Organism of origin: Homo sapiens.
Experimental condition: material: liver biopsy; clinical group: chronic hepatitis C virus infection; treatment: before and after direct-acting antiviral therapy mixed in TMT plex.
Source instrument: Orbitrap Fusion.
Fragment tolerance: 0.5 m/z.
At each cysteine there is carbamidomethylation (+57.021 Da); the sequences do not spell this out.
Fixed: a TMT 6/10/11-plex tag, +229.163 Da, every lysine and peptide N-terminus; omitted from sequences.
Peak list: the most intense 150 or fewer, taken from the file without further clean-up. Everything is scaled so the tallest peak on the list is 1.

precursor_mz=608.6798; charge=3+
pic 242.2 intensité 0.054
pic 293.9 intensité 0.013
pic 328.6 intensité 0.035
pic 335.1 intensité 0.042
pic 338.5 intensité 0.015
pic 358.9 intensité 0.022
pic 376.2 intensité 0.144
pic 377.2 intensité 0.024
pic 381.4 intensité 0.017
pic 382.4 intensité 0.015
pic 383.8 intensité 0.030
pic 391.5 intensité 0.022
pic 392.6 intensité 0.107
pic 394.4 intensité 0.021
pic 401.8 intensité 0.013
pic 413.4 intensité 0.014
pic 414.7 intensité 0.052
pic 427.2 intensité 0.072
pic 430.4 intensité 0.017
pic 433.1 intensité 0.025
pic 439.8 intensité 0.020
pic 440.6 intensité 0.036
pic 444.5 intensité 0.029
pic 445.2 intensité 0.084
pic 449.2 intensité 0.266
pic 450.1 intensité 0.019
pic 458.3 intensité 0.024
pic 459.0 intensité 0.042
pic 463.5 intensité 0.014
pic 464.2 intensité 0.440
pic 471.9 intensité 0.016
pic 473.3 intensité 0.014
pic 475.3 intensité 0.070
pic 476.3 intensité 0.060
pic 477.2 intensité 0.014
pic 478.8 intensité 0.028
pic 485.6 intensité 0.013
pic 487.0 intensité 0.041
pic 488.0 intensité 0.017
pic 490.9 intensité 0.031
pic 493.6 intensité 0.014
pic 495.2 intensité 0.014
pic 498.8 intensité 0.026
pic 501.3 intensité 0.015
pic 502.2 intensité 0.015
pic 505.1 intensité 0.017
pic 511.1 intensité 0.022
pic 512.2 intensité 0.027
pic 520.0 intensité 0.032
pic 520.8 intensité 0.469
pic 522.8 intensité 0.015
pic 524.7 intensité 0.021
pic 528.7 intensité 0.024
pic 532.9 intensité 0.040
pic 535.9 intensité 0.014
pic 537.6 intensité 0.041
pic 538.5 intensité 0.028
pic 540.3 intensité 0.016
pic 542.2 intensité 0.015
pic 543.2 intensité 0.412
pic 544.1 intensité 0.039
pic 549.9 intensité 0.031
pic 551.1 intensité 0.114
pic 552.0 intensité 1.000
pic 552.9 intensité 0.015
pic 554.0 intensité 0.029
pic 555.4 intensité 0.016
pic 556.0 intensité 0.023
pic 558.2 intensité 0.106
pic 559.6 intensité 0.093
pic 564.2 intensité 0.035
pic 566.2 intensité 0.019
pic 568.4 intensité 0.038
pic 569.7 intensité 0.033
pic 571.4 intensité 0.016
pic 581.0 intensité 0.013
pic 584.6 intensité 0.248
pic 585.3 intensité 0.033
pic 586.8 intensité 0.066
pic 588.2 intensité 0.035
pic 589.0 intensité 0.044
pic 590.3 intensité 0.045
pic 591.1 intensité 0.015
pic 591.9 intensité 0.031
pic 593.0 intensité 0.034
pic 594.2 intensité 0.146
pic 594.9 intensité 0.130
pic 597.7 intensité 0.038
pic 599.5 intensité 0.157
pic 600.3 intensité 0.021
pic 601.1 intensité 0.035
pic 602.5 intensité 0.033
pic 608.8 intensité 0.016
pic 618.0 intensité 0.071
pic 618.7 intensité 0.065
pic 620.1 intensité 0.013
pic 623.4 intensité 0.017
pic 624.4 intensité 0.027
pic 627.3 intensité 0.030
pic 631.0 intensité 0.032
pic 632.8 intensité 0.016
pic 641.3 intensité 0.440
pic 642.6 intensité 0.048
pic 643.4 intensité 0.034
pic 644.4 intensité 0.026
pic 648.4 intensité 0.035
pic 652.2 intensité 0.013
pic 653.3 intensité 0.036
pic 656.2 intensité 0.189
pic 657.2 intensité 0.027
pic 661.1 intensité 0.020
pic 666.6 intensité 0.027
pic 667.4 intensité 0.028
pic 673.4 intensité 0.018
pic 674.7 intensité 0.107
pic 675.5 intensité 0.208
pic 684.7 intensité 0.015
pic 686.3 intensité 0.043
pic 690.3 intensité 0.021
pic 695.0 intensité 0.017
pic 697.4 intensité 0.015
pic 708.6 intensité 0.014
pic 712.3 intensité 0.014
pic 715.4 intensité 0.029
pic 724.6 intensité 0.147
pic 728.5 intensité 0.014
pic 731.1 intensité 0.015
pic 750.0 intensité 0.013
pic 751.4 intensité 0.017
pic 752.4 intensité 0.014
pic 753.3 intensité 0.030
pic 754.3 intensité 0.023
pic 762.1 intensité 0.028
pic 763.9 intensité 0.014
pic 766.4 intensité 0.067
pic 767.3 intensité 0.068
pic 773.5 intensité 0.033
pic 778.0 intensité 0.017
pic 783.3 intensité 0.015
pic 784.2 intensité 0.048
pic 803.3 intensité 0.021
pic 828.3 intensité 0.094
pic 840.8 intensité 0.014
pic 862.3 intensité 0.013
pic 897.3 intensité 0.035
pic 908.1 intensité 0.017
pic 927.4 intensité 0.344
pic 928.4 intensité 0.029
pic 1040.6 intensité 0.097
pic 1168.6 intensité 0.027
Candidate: EIGADLVLQIS[+79.9663]K - confident, 99%
Protein's organism: Homo sapiens | Residues the ladder does not order: E1-A4
Peak identities:
376.2,y1
377.2,y1 M+1
392.6,y4++
445.2,y2-H3PO4
449.2,y5++
464.2,b7++
520.8,b8++
543.2,y2
544.1,y2 M+1
558.2,y3-H3PO4
584.6,b9++
599.5,y9-H3PO4++
600.3,b4
641.3,b10++
656.2,y3
657.2,y3 M+1
686.3,y4-H3PO4
715.4,b5
724.6,y11-H2O++ or b11++
767.3,y4-NH3
784.2,y4
828.3,b6
897.3,y5
927.4,b7
928.4,b7 M+1
1040.6,b8
1168.6,b9